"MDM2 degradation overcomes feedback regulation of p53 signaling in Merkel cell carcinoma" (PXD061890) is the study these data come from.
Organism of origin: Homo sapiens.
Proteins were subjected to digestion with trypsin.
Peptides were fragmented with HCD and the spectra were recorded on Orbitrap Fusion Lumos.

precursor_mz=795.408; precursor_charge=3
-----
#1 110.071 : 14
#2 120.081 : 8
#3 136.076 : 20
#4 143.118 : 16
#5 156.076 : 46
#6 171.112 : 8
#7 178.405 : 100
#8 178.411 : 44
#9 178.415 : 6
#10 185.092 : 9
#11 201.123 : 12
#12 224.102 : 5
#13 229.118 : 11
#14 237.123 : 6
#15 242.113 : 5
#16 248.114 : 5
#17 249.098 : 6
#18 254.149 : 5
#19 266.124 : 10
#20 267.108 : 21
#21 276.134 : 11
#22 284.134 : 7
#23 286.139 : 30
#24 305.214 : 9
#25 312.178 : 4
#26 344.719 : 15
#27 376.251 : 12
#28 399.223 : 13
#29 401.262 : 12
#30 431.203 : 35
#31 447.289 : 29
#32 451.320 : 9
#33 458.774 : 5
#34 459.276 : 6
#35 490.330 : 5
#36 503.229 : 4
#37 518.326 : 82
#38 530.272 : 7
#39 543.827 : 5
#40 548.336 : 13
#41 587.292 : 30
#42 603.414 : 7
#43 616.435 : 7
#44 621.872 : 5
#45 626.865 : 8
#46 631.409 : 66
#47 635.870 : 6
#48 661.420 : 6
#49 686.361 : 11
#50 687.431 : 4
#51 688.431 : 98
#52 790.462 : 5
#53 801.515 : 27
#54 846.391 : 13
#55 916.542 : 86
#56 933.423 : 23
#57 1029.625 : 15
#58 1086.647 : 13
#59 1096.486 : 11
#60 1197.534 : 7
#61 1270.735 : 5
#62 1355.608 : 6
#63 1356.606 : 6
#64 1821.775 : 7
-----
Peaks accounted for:
ion	m/z
b5	688.431
b7	916.542
b3	518.326
b4	631.409
y1	156.076
y3	431.203
y5	587.292
int(GID)	286.139
b2	447.289
b6	801.515
y8	933.423
y2-NH3	267.108
immonium Y	136.076
int(IG-CO)	143.118
b8	1029.625
immonium H	110.071
y7	846.391
b9	1086.647
int(IGID)	399.223
int(ID-CO)	201.123
b1	376.251
int(FQ)	276.134
y6	686.361
y9	1096.486
int(ID)	229.118
y2-H2O	266.124
intact tag	305.214
immonium F	120.081
int(IG)	171.112
y10	1197.534
a4	603.414
y2	284.134
y4	530.272
y12 isotope	1356.606
y12	1355.608
b11-H2O	1270.735
a3	490.330
Candidate peptides:
  (tmtpro)-AAAIGIDLGTTYSC(cam)VGVFQH [0.90]
Chemical formula: C100[13C]7H167N25[15N]2O32S
Calculated mass: 2383.2167 Da
Share of listed intensity explained: 73%
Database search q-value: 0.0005
Taxon: Homo sapiens
Measured neutral mass: 2383.202 Da
Peptide ends: one end was not made by the enzyme